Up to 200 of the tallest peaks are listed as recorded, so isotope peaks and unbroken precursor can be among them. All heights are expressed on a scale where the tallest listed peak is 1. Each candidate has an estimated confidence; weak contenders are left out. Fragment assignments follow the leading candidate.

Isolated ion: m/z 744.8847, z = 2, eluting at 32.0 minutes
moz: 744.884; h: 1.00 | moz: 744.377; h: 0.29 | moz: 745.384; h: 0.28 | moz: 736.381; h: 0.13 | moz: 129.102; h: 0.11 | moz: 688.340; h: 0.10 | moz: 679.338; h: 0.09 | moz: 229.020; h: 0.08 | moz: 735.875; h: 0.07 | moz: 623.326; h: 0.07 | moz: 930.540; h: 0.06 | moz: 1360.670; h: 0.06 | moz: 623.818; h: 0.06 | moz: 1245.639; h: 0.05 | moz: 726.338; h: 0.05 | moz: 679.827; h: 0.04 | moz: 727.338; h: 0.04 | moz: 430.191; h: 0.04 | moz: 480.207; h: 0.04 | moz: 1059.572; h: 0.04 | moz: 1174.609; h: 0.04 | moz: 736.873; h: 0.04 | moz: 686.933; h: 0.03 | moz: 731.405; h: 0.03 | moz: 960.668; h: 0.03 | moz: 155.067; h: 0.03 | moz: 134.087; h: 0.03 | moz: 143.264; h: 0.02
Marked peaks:
* 744.884 = p(2+)
* 745.384 = p(2+) iso1
* 736.381 = p-NH3(2+)
* 679.338 = b12(2+)
* 735.875 = p-H2O(2+)
* 623.326 = y11(2+)
* 930.540 = y8
* 1360.670 = y12
* 1245.639 = y11
* 430.191 = b4
* 1059.572 = y9
* 1174.609 = y10
* 731.405 = y6
Peptide call: KDADEAKRVESQL [high]
Chemical formula: C61H105N19O24; Precursor mass error: -2.1 ppm; Cleavages seen: 7 of 12; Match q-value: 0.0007; Protein: Aspartate aminotransferase, mitochondrial (GOT2, P00505); Position in protein: 296-308

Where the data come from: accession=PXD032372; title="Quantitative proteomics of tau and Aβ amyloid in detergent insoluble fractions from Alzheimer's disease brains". The sample under study is from Homo sapiens. Experimental condition: material: frontal cortex; clinical group: Alzheimer's disease. Proteolysis was carried out with Lys-N. Fragmentation by HCD; spectra measured on Orbitrap Eclipse.